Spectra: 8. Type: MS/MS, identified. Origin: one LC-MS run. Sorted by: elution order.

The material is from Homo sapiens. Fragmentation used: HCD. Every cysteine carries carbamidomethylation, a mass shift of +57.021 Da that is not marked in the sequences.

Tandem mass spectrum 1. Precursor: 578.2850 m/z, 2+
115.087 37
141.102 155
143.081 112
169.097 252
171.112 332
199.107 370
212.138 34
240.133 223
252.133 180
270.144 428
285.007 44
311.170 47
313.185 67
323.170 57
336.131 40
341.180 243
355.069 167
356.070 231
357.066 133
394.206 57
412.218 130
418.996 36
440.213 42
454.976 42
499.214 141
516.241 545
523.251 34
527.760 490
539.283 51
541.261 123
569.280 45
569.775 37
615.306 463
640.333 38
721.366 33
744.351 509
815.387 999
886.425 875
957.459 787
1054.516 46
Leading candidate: TPAAAEVPRED (very high)
Mods: none | Mass error: -1.1 ppm | Bonds covered: 7 of 10
Marked peaks: 115.087 = internal AA-CO; 141.102 = internal PA-CO; 143.081 = internal AA; 169.097 = internal PA; 171.112 = a2; 199.107 = b2; 240.133 = internal PAA; 252.133 = b3-H2O; 270.144 = b3; 311.170 = internal PAAA; 313.185 = a4; 323.170 = b4-H2O; 341.180 = b4; 394.206 = b5-H2O; 412.218 = b5; 440.213 = internal PAAAE; 499.214 = y4-NH3; 516.241 = y4; 523.251 = b6-H2O; 527.760 = y10^2; 539.283 = internal PAAAEV; 541.261 = b6; 569.280 = precursor-H2O^2; 569.775 = precursor-NH3^2; 615.306 = y5; 640.333 = b7; 744.351 = y6; 815.387 = y7; 886.425 = y8; 957.459 = y9; 1054.516 = y10

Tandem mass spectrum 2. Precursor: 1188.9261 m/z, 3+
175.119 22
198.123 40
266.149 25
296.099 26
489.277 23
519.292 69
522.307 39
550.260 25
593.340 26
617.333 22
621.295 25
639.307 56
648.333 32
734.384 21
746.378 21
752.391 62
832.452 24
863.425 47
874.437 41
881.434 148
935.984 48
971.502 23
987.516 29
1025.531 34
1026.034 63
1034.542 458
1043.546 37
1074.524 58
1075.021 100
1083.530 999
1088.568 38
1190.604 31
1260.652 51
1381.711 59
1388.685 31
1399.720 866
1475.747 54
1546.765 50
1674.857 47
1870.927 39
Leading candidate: MHPSSRSPQNSGGRKSPVQASQATTLQEQTAAAR (high)
Mods: none | Mass error: -1.3 ppm | Bonds covered: 11 of 33
Marked peaks: 175.119 = y1; 489.277 = y5; 617.333 = y6; 746.378 = y7; 874.437 = y8; 935.984 = y18^2; 987.516 = y9; 1034.542 = y20-H2O^2; 1043.546 = y20^2; 1088.568 = y10; 1260.652 = y12; 1475.747 = y14

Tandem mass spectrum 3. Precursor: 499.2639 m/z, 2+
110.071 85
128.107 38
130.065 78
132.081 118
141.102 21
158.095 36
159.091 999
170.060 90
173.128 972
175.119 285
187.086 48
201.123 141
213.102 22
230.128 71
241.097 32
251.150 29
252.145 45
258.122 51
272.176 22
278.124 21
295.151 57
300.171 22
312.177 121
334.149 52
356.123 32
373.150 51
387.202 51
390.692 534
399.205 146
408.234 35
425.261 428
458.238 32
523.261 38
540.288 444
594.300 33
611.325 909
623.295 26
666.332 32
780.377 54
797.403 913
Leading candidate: SLWADIHR (very high)
Mods: none | Mass error: -0.9 ppm | Bonds covered: 6 of 7
Marked peaks: 110.071 = H immonium; 158.095 = y1-NH3; 159.091 = W immonium; 173.128 = a2; 175.119 = y1; 201.123 = b2; 230.128 = internal WA-CO; 251.150 = internal IH; 258.122 = internal WA; 272.176 = internal LW-CO; 295.151 = y2-NH3; 300.171 = internal LW; 312.177 = y2; 373.150 = internal WAD; 387.202 = b3; 390.692 = y6-NH3^2; 399.205 = y6^2; 408.234 = y3-NH3; 425.261 = y3; 458.238 = b4; 523.261 = y4-NH3; 540.288 = y4; 594.300 = y5-NH3; 611.325 = y5; 780.377 = y6-NH3; 797.403 = y6

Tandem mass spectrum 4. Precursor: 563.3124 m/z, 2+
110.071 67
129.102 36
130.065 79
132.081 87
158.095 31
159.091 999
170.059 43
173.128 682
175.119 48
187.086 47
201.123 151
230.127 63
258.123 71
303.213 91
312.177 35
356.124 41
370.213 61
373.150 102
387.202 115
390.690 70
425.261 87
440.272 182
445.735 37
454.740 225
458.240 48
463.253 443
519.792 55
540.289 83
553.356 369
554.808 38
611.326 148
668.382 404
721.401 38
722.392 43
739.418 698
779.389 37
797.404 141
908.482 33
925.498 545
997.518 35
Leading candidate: SLWADIHRK (very high)
Mods: none | Mass error: +1.0 ppm | Bonds covered: 7 of 8
Marked peaks: 110.071 = H immonium; 129.102 = y1-H2O; 159.091 = W immonium; 173.128 = a2; 201.123 = b2; 230.127 = internal WA-CO; 258.123 = internal WA; 303.213 = y2; 370.213 = y6^2; 373.150 = internal WAD; 387.202 = b3; 440.272 = y3; 454.740 = y7-NH3^2; 458.240 = b4; 463.253 = y7^2; 519.792 = y8^2; 553.356 = y4; 668.382 = y5; 721.401 = y6-H2O; 722.392 = y6-NH3; 739.418 = y6; 925.498 = y7

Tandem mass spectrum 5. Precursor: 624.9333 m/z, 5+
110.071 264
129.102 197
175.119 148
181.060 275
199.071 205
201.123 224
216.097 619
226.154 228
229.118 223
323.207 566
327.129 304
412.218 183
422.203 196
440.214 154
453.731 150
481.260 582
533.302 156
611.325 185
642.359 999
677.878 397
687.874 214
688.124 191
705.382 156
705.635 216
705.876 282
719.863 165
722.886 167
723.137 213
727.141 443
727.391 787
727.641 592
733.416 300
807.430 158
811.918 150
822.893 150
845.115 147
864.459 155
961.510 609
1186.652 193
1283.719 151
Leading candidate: SQSATLLGQRWSSNHLAPPKPMSLKTER (high)
Mods: none | Mass error: +0.1 ppm | Bonds covered: 11 of 27
Marked peaks: 110.071 = H immonium; 175.119 = y1; 199.071 = b2-NH3; 201.123 = internal SL; 216.097 = b2; 226.154 = internal PK; 323.207 = internal PPK; 481.260 = y8^2; 533.302 = y4; 642.359 = y11^2; 677.878 = y12^2; 733.416 = y6; 807.430 = y21^3; 845.115 = y22^3; 864.459 = y7; 961.510 = y8; 1186.652 = y10; 1283.719 = y11

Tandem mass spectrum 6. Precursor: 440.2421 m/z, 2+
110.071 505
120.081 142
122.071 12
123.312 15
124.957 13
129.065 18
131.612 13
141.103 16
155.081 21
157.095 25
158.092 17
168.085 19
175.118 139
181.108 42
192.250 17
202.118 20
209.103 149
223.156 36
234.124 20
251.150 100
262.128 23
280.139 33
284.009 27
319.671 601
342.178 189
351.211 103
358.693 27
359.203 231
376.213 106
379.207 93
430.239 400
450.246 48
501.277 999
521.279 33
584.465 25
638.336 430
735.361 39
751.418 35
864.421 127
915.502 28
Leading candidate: GALHAAPSR (very high)
Mods: none | Mass error: -3.0 ppm | Bonds covered: 6 of 8
Marked peaks: 110.071 = H immonium; 129.065 = b2; 158.092 = y1-NH3; 175.118 = y1; 181.108 = internal HA-CO; 209.103 = internal HA; 223.156 = internal LH-CO; 251.150 = internal LH; 280.139 = internal HAA; 319.671 = y6^2; 342.178 = y3-NH3; 351.211 = a4; 359.203 = y3; 376.213 = y7^2; 379.207 = b4; 430.239 = y4; 450.246 = b5; 501.277 = y5; 521.279 = b6; 638.336 = y6; 751.418 = y7

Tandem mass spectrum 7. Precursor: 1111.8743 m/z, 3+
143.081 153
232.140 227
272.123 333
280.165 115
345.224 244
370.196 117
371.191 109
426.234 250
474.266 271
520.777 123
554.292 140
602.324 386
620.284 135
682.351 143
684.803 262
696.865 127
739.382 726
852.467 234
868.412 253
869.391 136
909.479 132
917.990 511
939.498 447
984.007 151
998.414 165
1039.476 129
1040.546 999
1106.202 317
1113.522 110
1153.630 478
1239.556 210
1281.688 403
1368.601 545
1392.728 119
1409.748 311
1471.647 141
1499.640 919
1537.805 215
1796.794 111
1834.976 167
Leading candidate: [+42.0106]-AAEVPREDSNAGEMPSLQQQITSLHQELGR (very high)
Mods: acetylation on the N-terminus | Mass error: -1.3 ppm | Bonds covered: 15 of 29
Marked peaks: 232.140 = y2; 345.224 = y3; 370.196 = y6^2; 371.191 = internal QEL; 426.234 = internal PSLQ; 474.266 = y4; 520.777 = y9^2; 554.292 = internal PSLQQ; 602.324 = y5; 620.284 = b12^2; 682.351 = internal PSLQQQ; 684.803 = b13^2; 696.865 = y12-NH3^2; 739.382 = y6; 852.467 = y7; 909.479 = y16-NH3^2; 917.990 = y16^2; 939.498 = y8; 1040.546 = y9; 1106.202 = precursor-NH3^3; 1153.630 = y10; 1239.556 = b12; 1281.688 = y11; 1368.601 = b13; 1392.728 = y12-NH3; 1409.748 = y12; 1471.647 = a14; 1499.640 = b14; 1537.805 = y13; 1796.794 = b17; 1834.976 = y16

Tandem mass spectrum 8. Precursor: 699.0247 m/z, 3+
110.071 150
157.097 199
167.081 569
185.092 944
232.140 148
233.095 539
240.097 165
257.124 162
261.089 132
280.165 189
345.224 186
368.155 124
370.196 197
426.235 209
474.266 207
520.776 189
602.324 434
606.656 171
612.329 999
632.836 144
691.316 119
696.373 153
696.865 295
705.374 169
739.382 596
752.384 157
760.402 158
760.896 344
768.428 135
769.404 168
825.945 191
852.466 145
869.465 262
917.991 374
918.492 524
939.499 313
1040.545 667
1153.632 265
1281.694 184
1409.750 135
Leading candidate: EMPSLQQQITSLHQELGR (very high)
Mods: none | Mass error: -0.2 ppm | Bonds covered: 15 of 17
Marked peaks: 110.071 = H immonium; 157.097 = internal PS-CO; 167.081 = internal PS-H2O; 185.092 = internal PS; 232.140 = y2; 233.095 = a2; 257.124 = internal QQ; 261.089 = b2; 345.224 = y3; 370.196 = y6^2; 426.235 = internal PSLQ; 474.266 = y4; 520.776 = y9^2; 602.324 = y5; 612.329 = y16^3; 632.836 = y11-NH3^2; 696.373 = y12-H2O^2; 696.865 = y12-NH3^2; 705.374 = y12^2; 739.382 = y6; 760.402 = y13-H2O^2; 760.896 = y13-NH3^2; 769.404 = y13^2; 825.945 = y14^2; 852.466 = y7; 869.465 = y15^2; 917.991 = y16^2; 918.492 = y16^2 13C; 939.499 = y8; 1040.545 = y9; 1153.632 = y10; 1281.694 = y11; 1409.750 = y12